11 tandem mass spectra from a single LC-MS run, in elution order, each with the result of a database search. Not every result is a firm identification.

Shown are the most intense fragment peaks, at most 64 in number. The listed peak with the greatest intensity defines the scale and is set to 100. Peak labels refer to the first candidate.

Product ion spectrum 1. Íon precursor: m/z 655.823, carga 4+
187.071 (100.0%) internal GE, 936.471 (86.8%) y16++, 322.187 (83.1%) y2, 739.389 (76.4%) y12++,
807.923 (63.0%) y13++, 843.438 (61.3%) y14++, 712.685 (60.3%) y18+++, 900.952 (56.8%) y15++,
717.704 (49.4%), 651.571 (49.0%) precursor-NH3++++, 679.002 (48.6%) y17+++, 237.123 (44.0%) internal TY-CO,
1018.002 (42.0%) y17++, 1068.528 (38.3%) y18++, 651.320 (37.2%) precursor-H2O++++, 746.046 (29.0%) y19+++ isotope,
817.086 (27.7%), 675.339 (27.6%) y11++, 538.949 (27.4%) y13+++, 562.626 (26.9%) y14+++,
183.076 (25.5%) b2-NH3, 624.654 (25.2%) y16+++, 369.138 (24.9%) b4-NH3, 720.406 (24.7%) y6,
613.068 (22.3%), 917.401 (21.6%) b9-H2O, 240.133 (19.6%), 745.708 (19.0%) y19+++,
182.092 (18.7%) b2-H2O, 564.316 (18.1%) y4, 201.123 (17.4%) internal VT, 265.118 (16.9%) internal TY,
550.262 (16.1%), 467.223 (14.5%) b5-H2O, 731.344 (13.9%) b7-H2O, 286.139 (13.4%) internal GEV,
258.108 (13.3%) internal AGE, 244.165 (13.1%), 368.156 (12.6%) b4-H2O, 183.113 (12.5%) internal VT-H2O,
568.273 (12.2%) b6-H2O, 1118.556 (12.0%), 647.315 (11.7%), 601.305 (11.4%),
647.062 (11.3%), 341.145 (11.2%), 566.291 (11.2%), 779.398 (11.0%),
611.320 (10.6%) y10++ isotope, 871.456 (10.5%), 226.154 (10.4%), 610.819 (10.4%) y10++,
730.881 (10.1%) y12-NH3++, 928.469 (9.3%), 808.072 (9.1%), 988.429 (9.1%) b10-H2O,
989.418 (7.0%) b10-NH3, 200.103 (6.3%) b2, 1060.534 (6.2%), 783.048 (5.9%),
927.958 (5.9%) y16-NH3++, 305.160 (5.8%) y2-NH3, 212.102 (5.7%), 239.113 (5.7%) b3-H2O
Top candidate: QAGEVTYADAHKERTNEGVIEFR
Assignment confidence: 99%
Explained intensity: 82%
Cleavages seen: 14 of 22

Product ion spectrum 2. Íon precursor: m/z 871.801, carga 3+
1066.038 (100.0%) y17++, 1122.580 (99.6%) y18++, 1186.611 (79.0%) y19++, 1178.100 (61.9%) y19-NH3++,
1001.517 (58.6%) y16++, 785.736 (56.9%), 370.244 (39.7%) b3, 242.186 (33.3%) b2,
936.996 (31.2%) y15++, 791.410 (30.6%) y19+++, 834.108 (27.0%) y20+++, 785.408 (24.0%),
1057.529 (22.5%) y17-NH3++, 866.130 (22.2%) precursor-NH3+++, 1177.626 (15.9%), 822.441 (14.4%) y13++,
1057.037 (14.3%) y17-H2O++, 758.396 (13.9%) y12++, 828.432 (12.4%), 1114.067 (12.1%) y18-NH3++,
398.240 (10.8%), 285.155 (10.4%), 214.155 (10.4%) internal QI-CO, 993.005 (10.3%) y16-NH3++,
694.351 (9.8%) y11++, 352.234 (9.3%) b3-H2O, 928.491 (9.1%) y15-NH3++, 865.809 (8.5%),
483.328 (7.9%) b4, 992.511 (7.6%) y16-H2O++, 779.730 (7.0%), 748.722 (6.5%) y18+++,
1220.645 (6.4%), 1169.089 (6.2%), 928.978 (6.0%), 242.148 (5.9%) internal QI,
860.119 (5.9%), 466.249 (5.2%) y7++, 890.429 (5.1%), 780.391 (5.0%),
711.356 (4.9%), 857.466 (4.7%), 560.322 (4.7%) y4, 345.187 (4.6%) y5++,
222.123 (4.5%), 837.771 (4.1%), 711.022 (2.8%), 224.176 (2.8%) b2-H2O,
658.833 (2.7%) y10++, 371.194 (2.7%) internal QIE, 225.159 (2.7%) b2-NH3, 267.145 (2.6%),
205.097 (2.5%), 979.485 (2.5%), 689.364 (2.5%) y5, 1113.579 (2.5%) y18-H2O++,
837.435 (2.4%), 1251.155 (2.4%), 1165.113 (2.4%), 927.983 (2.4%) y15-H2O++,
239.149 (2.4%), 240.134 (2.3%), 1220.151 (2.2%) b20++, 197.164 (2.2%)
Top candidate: LKQIEEQTKKAQQELEEQTRR
Assignment confidence: 99%
Explained intensity: 78%
Cleavages seen: 14 of 20

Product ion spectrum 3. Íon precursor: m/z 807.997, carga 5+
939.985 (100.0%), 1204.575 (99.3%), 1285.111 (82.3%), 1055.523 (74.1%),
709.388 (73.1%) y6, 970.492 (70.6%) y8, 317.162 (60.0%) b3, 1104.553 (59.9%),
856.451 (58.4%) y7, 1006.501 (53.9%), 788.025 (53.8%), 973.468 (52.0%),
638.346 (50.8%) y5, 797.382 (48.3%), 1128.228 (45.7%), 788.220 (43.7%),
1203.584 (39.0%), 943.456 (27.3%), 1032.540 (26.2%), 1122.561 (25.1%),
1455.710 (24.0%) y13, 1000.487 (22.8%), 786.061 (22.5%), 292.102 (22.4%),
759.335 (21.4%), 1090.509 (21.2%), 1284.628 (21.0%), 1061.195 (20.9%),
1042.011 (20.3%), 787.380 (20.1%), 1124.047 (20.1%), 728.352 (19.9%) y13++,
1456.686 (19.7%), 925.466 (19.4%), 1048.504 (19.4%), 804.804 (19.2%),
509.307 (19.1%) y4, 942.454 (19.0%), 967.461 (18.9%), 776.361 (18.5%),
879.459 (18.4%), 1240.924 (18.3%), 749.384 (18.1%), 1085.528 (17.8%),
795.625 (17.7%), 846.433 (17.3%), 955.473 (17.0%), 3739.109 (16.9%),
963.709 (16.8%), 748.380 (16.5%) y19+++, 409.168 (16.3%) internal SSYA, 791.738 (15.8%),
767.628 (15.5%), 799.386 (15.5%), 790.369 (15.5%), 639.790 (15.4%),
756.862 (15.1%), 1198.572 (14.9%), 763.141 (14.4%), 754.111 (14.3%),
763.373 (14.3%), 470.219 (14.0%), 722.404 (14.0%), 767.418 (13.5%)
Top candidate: GKMSSYAFFVQTC[Carbamidomethyl]REEHKKKHPDSSVNFAEFSKK picked at isotope +1
Assignment confidence: 55%

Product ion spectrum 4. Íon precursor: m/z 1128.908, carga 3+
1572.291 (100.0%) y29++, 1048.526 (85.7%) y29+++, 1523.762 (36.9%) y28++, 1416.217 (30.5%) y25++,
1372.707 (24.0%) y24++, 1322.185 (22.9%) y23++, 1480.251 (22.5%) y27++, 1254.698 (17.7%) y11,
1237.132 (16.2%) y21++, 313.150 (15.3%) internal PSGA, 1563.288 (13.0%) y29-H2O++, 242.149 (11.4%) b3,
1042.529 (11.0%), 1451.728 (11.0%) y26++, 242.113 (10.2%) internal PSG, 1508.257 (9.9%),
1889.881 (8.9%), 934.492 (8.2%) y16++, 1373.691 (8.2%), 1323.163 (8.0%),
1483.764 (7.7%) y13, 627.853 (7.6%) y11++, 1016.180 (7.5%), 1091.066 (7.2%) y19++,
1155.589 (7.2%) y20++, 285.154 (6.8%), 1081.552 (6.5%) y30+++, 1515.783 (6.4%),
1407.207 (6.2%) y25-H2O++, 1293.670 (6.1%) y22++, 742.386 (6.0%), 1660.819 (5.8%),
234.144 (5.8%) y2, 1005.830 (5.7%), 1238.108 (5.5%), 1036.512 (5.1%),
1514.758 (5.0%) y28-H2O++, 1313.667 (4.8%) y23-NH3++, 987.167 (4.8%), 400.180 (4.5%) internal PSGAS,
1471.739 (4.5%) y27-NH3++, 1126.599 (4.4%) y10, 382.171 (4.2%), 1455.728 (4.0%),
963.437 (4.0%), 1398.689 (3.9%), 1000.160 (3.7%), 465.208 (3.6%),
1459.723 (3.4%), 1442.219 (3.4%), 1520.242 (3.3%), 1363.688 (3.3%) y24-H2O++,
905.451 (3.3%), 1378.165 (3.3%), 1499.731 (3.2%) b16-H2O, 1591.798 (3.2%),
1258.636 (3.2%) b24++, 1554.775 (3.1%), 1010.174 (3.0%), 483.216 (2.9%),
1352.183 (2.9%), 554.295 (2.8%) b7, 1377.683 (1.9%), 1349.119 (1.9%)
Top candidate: AAVPSGASTGIYEALELRDNDKTRYMGKGVSK
Assignment confidence: 99%
Explained intensity: 76%
Cleavages seen: 18 of 31

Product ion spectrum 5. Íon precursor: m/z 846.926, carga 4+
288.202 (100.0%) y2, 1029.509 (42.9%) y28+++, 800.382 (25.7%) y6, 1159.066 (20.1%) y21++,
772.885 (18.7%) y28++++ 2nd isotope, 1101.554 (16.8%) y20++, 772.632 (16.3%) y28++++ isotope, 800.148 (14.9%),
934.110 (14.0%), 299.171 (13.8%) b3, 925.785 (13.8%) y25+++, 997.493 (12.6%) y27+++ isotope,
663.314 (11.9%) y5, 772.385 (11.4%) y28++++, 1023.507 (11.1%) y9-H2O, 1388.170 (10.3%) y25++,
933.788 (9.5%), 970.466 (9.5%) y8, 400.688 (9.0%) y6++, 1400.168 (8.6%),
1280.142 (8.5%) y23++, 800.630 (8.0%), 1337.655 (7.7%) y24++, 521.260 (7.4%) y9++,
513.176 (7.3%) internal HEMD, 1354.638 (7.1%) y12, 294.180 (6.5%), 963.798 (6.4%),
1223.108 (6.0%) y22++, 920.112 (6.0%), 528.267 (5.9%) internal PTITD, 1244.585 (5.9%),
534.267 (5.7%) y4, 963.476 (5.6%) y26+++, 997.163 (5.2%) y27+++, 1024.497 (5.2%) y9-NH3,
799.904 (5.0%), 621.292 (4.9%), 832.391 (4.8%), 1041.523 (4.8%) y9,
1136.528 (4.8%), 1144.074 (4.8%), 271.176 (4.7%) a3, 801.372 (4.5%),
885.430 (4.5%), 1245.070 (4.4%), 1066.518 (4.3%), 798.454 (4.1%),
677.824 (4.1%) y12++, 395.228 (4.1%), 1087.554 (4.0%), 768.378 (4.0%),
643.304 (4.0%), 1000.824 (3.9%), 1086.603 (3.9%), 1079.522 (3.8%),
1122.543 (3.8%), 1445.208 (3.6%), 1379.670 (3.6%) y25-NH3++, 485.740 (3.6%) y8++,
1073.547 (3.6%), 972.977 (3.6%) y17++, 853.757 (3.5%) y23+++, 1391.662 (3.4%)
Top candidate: VAQPTITDNKDGTVTVRYAPSEAGLHEMDIR
Assignment confidence: 99%
Explained intensity: 73%
Cleavages seen: 17 of 30

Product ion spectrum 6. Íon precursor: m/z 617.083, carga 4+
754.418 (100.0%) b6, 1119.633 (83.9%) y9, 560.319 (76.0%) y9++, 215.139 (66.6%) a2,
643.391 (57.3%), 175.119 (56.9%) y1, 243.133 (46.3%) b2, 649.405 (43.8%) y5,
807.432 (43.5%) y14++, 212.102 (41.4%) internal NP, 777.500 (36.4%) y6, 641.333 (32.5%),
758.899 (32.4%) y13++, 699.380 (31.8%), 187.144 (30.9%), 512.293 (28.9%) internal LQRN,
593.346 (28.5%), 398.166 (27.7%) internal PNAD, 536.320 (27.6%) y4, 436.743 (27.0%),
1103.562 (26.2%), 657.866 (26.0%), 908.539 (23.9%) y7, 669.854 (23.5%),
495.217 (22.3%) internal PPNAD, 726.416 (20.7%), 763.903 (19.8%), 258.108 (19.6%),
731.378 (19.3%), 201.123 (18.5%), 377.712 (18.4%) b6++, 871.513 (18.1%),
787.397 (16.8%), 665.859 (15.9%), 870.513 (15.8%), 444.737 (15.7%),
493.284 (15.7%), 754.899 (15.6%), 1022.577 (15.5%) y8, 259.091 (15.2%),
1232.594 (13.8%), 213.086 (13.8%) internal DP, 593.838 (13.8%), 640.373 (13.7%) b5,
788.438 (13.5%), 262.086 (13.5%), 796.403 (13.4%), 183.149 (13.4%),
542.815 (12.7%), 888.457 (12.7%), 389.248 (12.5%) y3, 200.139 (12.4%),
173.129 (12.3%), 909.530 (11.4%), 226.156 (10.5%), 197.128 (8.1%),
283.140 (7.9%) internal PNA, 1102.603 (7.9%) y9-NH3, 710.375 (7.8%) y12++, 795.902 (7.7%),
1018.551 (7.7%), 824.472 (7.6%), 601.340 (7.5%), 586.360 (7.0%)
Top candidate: IELQRNPPPNADPNMKLFTIR picked at isotope +1
Assignment confidence: 90%
Explained intensity: 55%
Cleavages seen: 14 of 20

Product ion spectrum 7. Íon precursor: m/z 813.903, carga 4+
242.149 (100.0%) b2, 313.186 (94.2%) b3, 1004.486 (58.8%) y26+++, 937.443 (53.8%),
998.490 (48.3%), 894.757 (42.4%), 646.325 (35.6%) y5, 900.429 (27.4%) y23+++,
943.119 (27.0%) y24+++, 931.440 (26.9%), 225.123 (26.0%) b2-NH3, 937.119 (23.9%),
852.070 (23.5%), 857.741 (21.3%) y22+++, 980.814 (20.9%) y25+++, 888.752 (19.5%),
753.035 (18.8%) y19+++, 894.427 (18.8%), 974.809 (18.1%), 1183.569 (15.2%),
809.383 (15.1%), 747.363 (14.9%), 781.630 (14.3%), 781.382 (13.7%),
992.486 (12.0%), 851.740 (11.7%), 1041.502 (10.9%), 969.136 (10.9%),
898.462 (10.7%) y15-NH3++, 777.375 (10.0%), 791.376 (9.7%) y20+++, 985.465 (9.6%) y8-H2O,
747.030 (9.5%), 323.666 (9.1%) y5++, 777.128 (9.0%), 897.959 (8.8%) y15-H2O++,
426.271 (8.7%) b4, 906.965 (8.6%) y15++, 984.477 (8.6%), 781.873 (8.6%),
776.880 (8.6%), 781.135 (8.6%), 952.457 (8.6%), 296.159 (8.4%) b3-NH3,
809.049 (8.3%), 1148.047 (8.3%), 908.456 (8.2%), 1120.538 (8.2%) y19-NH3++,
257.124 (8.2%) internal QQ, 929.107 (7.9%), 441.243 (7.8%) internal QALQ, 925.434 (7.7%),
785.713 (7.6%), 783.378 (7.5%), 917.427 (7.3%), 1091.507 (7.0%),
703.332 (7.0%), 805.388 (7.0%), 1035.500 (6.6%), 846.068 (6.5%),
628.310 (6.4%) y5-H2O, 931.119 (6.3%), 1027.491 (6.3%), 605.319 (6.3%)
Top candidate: IQALQQQADEAEDRAQGLQRELDGERER
Assignment confidence: 90%
Explained intensity: 48%
Cleavages seen: 9 of 27

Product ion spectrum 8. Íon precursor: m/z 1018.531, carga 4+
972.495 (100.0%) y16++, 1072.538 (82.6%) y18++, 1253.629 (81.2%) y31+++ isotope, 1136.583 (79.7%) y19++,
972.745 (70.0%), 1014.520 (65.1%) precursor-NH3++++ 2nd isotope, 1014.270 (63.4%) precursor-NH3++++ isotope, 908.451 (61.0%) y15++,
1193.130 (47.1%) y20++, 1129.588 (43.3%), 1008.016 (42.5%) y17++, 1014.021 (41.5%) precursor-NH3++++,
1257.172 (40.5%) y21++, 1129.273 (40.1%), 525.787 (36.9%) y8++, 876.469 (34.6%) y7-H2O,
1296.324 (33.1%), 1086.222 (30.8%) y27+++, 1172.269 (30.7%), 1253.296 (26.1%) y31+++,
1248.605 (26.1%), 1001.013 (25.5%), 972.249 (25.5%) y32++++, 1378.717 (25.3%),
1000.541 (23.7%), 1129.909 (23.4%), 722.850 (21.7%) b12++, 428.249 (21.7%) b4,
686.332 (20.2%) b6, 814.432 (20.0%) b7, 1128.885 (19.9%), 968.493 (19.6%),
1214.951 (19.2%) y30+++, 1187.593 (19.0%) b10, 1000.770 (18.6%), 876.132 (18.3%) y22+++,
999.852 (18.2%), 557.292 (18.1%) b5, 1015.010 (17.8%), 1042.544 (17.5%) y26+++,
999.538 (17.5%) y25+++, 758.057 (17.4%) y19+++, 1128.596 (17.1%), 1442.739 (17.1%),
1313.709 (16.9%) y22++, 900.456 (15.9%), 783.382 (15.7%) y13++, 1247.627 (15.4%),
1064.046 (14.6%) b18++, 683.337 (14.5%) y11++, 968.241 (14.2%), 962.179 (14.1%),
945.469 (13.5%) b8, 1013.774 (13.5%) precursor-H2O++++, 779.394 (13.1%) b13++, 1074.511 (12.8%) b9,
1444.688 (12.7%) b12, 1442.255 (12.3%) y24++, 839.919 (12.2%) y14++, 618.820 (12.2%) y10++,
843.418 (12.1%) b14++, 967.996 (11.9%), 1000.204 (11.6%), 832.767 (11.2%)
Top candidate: ALKDEEKMELQEIQLKEAKHIAEEADRKYEEVAR picked at isotope +1
Assignment confidence: 90%
Explained intensity: 69%
Cleavages seen: 22 of 33

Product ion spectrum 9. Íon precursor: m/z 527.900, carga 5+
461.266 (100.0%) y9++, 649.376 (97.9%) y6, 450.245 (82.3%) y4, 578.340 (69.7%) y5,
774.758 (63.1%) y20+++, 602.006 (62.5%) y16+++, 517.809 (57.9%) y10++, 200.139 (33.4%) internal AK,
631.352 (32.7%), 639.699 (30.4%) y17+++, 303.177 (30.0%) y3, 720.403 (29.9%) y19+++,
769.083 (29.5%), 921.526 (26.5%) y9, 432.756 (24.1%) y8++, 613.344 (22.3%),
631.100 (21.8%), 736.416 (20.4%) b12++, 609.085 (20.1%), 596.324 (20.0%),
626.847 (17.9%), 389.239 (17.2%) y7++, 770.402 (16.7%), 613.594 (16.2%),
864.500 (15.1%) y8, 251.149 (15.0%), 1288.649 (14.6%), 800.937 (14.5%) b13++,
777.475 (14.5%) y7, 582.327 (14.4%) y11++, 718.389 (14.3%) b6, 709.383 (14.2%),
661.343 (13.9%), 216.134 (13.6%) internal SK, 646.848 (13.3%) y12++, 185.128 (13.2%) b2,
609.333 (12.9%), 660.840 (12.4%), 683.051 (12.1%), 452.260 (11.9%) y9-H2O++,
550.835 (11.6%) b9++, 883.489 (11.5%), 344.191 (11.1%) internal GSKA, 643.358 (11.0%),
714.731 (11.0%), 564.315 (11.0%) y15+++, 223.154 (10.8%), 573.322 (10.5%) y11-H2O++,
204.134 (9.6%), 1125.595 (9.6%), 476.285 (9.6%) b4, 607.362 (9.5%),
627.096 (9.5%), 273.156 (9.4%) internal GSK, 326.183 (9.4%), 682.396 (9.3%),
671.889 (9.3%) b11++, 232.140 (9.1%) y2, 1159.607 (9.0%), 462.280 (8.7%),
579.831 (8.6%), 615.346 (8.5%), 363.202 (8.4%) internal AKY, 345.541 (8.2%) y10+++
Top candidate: LAKYNQLLRIEEELGSKAKFAGR picked at isotope +1
Assignment confidence: 90%
Explained intensity: 69%
Cleavages seen: 18 of 22

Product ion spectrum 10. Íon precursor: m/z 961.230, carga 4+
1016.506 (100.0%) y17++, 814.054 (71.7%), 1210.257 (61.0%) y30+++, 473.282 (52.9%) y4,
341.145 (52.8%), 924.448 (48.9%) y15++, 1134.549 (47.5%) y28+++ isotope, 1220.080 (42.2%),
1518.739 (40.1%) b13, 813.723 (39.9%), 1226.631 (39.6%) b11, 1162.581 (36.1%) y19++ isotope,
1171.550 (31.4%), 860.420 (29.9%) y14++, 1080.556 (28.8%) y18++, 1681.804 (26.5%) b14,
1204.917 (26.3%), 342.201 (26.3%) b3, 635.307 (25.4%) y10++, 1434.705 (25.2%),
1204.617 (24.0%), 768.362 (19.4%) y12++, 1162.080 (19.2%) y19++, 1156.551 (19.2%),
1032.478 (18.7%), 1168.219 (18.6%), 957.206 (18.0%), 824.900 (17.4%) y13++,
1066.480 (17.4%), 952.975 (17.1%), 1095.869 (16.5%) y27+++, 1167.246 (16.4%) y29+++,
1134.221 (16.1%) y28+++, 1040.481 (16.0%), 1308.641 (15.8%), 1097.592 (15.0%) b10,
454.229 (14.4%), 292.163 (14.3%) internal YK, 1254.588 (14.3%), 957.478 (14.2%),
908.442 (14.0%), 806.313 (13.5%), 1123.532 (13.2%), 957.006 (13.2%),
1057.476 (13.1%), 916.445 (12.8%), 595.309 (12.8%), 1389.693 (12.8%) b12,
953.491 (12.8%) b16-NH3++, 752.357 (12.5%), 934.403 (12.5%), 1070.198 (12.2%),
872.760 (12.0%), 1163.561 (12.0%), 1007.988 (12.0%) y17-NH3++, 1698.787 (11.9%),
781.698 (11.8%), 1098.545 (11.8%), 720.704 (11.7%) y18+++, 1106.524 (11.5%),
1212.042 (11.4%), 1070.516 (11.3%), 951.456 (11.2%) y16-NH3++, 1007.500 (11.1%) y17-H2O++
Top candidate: LVEVDSGRQIEYEYKLAQALHEMREQHDAQVR picked at isotope +1
Assignment confidence: 90%
Explained intensity: 52%
Cleavages seen: 16 of 31

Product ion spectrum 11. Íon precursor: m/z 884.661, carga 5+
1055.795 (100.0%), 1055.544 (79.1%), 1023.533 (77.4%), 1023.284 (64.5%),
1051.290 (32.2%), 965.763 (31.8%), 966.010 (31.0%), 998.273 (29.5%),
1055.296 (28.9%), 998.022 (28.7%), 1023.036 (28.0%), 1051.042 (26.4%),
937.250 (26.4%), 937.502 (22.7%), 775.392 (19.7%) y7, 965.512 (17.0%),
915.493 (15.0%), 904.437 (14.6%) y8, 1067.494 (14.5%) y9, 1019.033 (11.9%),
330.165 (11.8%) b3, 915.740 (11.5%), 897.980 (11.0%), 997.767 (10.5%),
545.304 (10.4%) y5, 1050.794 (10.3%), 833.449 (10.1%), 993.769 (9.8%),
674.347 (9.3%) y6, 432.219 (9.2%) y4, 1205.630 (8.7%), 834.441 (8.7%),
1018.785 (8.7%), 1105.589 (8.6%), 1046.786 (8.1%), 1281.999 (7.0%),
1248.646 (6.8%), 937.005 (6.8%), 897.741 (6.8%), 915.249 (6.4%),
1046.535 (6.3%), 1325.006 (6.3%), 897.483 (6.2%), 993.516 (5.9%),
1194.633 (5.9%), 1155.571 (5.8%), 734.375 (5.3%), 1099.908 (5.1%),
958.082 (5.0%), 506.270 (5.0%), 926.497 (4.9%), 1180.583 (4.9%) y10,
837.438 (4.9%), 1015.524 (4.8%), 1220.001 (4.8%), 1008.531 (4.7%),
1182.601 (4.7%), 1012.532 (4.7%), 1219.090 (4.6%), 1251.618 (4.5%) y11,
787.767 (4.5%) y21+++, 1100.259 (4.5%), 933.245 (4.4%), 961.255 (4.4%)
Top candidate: SLETENSALQLQVTEREEVRGRELTGLKALYETELADAR picked at isotope +1
Assignment confidence: 80%

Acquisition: Sample organism: Homo sapiens. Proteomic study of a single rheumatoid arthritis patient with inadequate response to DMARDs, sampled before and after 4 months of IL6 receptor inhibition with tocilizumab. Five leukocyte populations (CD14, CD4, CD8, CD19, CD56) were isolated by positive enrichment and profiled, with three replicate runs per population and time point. The sample: clinical group: rheumatoid arthritis; material: CD14+ monocytes; method: LC-MS/MS Q Exactive. The digest was prepared with trypsin. How were the ions fragmented? By HCD.